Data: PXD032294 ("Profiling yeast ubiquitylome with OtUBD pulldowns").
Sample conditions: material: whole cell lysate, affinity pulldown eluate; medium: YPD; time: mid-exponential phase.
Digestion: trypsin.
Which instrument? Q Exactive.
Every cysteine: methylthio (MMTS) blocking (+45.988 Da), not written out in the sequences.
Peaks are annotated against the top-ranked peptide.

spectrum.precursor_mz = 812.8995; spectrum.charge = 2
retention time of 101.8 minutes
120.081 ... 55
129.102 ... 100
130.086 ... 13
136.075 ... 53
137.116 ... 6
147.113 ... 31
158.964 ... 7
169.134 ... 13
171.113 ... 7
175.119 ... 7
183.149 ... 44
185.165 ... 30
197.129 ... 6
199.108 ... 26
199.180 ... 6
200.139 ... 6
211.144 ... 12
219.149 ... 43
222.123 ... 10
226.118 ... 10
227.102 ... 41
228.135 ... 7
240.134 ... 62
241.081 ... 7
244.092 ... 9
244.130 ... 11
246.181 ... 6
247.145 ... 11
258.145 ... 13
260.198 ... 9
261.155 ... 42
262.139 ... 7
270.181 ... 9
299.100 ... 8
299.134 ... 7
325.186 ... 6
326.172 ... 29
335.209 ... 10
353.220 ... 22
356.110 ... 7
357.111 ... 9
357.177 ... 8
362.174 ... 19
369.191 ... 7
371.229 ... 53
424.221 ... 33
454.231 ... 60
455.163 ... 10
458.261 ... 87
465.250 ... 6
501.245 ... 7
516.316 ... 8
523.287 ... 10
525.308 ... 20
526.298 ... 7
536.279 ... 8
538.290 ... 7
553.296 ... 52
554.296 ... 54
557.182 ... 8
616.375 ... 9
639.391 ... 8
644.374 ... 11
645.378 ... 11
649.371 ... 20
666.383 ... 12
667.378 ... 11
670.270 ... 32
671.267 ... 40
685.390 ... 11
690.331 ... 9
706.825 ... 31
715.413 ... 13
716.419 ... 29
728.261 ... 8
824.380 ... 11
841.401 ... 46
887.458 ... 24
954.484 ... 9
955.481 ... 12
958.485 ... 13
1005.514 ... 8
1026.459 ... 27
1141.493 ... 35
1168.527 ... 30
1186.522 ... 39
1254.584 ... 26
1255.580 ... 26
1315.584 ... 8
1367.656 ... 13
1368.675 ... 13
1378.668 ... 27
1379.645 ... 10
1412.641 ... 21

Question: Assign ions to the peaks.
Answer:
147.113  y(1) +K
261.155  y(2) +N
424.221  y(3) +Y
523.287  y(4) +V
1026.459  y(8)
1141.493  y(9) +D
1254.584  y(10) +L
1367.656  y(11) +L
258.145  b(2) +EK
371.229  b(3) +L
129.102  y(1)-18
130.086  y(1)-17
244.130  y(2)-17
240.134  b(2)-18
353.220  b(3)-18
841.401  b(7)-18
136.075  immonium Y
1255.580  y(10) iso1

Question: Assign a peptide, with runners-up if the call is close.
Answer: EKLLDEMQDVYNK
Confidence: 99%
Alternatives: nothing close
Probably co-isolated: VFDMDSNVAGAAGQIK (2+), giving b(2) 247.145, y(2) 260.198, b(3) 362.174, y(5) 516.316, y(7) 644.374, y(8) 715.413